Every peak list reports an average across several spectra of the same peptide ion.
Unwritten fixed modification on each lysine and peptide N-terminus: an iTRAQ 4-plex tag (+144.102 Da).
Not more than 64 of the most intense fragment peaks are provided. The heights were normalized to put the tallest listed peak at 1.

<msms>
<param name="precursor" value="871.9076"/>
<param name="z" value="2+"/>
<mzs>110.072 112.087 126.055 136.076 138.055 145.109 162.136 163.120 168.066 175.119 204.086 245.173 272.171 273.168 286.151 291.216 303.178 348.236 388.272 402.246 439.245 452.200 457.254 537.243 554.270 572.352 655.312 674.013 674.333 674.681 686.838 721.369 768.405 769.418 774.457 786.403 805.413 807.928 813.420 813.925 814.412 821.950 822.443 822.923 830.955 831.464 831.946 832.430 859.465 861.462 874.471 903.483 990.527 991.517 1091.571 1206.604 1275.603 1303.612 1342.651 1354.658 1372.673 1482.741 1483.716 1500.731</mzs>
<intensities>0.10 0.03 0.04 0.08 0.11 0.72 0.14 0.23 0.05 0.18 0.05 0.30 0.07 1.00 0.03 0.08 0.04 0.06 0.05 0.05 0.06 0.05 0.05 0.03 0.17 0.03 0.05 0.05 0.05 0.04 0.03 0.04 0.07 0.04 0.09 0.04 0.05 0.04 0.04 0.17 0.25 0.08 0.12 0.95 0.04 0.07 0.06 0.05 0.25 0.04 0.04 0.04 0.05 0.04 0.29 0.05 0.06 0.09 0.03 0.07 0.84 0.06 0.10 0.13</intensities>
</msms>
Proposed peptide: QPS(ph)DTSETTGLVQR (confidence 99%)
Molecular formula: C65[13C]3H116N20[15N]O30P; Calculated monoisotopic mass: 1741.8006 Da; Matched intensity: 59%
Fragment matches: {"112.087": "immonium R-NH3", "145.109": "tag ion", "175.119": "y1+", "245.173": "a1+", "273.168": "b1+", "286.151": "y2-NH3+", "303.178": "y2+", "402.246": "y3+", "439.245": "b3-H3PO4+", "554.270": "b4-H3PO4+", "572.352": "y5+", "655.312": "b5-H3PO4+", "686.838": "y13-H3PO4++", "822.923": "p-H3PO4++", "903.483": "y8+", "990.527": "y9+", "991.517": "y9+ isotope", "1091.571": "y10+", "1206.604": "y11+", "1342.651": "b12-H3PO4+", "1372.673": "y13-H3PO4+"}

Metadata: Sampled organism(s): Mus musculus. For these spectra the fragmentation method was HCD.